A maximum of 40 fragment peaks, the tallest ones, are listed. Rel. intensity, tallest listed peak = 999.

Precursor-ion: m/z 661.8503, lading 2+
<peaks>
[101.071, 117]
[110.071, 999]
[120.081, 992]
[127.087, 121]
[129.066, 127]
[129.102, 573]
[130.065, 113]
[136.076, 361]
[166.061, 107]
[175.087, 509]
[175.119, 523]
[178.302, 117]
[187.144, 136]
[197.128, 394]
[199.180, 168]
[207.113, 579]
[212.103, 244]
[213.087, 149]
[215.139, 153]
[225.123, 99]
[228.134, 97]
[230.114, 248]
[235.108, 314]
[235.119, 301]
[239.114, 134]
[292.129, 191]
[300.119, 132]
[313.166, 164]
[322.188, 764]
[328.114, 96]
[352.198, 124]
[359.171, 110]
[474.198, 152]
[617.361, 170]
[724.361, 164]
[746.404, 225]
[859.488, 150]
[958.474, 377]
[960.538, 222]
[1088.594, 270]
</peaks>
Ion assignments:
175.119	y1 +R
617.361	y5
746.404	y6 +E
859.488	y7 +L
960.538	y8 +T
1088.594	y10 +GA
235.108	b2 +SF
292.129	b3 +G
207.113	a2
212.103	int. GAT-18
230.114	int. GAT
120.081	imm. F
Candidates, best first: {"SFGATLEIITDR": "99%"}
Modified residues: none
Monoisotopic mass: 1321.6878 Da
Mass error: -1.3 ppm
Share of listed intensity explained: 38%
Bond coverage: 7 of 11
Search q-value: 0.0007
Organism: Scylla paramamosain
Neutral mass: 1321.686 Da

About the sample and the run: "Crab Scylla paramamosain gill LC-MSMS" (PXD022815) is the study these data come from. Origin (species): Scylla paramamosain. Digestion was done with trypsin. Instrument and fragmentation method: Orbitrap Fusion Lumos, HCD.